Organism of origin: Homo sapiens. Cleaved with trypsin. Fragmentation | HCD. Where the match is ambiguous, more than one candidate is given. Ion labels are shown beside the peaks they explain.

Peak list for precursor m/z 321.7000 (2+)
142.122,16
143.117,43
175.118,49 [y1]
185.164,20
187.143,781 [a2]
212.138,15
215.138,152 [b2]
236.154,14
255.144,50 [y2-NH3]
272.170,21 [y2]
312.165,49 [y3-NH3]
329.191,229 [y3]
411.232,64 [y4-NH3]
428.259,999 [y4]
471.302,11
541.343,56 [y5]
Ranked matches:
1) TLVGPR, 99%
Modified residues: none | Error: -1.0 ppm | Explained intensity: 95% | Bonds covered: 5 of 5 | Source protein: Uncharacterized protein C19orf47 (C19orf47, Q8N9M1) | Location: 388-393 | Protein's organism: Homo sapiens